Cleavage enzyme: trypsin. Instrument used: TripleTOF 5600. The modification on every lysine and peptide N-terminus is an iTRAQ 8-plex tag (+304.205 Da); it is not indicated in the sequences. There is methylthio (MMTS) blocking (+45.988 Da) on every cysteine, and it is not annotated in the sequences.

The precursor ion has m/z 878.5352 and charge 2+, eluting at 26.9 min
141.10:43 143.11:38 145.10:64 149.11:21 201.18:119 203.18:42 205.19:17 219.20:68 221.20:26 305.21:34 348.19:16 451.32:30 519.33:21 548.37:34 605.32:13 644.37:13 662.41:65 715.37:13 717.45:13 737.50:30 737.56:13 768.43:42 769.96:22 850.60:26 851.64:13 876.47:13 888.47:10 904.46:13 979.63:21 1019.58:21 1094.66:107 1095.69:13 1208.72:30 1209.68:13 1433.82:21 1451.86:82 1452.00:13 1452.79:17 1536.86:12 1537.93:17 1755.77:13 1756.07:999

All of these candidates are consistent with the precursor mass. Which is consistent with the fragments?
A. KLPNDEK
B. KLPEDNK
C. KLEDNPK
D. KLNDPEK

Choice C, KLEDNPK. Totals of matched b and y ions: 3 for A, 3 for B, 8 for C and 3 for D.

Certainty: confident
Fragment matches: 451.32 [y1], 548.37 [y2], 662.41 [y3], 1019.58 [y6], 850.60 [b2], 979.63 [b3], 1094.66 [b4], 1208.72 [b5], 888.47 [y5-H2O], 644.37 [b6-H2O^2], 1756.07 [precursor], 305.21 [whole tag]